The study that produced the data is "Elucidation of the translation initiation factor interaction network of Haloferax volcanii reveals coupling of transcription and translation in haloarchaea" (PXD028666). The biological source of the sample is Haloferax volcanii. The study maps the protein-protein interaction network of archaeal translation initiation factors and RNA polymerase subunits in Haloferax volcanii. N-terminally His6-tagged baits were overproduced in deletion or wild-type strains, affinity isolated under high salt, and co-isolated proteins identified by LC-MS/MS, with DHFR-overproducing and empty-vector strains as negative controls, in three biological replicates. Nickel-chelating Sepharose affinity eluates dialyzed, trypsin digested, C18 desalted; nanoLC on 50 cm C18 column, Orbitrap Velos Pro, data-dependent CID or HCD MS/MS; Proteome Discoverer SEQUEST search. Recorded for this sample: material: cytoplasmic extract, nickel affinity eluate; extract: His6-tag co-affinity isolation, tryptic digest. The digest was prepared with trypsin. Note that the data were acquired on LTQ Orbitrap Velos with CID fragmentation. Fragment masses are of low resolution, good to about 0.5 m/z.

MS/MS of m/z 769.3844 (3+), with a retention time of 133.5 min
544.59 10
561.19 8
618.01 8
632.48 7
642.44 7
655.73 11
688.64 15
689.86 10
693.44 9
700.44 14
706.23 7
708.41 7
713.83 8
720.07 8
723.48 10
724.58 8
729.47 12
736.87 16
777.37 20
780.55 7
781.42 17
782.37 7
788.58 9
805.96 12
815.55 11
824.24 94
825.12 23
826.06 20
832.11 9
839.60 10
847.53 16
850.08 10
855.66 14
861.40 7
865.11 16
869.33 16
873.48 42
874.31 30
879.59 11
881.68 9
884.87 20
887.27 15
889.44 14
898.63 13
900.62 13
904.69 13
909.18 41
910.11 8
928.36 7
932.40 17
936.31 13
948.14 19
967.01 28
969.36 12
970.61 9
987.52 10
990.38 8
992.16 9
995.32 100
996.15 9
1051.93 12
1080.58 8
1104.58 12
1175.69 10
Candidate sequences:
1. FGLGDAVSALEAAGFTVTHGETR (99%)
Molecular formula: C101H156N28O34 | Share of listed intensity explained: 36% | Bonds covered: 9 of 22 | Observed mass: 2305.131 Da
What each peak is: {"700.44": "y6", "1104.58": "y10", "1175.69": "y11", "688.64": "y13(2+)", "780.55": "y15(2+)", "824.24": "y16(2+)", "873.48": "y17(2+)", "909.18": "y18(2+)", "995.32": "y20(2+)", "561.19": "b6", "781.42": "y7-18", "642.44": "b7-18"}